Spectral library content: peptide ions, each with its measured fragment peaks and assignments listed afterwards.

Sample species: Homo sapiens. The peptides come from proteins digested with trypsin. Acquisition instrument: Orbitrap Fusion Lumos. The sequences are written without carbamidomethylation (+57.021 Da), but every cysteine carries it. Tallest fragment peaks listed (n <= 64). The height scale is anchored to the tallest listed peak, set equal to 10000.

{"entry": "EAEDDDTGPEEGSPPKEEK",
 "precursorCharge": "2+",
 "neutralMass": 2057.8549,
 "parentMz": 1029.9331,
 "Mz": [727.398, 1283.615, 1226.591, 871.454, 1384.662, 1000.490, 323.208, 1020.935, 758.248, 630.347, 931.421, 1227.557, 342.096, 709.385, 312.116, 183.077, 258.145, 814.430, 1385.648, 931.935, 533.289, 402.895, 339.253, 299.975, 284.122, 276.159, 199.894, 171.423],
 "h": [10000, 4644, 3396, 2396, 2217, 1722, 1688, 1688, 1573, 1281, 1145, 1118, 1093, 1052, 1044, 980, 967, 951, 897, 845, 789, 685, 659, 643, 630, 623, 601, 575],
 "assignment": ["y6", "y12", "y11", "y8", "y13", "y9", "int(PPK)", "prec-H2O++", "b7-H2O", "y5", "", "", "", "y6-H2O", "b3-H2O", "b2-H2O", "y2-H2O", "y7", "", "", "y4", "", "", "", "", "y2", "", ""]}
ID confidence: 99%

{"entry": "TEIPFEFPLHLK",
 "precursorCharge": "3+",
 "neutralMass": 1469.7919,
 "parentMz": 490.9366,
 "Mz": [231.097, 607.392, 178.216, 203.102, 217.133, 374.170, 245.128, 883.502, 1030.572, 754.459, 564.317, 397.254, 348.205, 884.494, 344.178, 545.775, 623.193, 577.922, 510.347, 942.744, 147.112, 377.737, 220.992, 128.824, 199.181, 140.071, 138.885, 131.023],
 "h": [10000, 7466, 7168, 6055, 4836, 3394, 3252, 3057, 2908, 2642, 2581, 1991, 1985, 1901, 1268, 1025, 1004, 995, 943, 931, 929, 892, 856, 846, 826, 773, 700, 608],
 "assignment": ["b2", "y5", "", "a2", "int(PF-CO)", "int(PFE)", "int(PF)", "y7", "y8", "y6", "y9++", "y3", "int(PLH)", "", "b3", "", "", "", "", "", "y1", "y6++", "", "", "", "", "", ""]}
ID confidence: 99%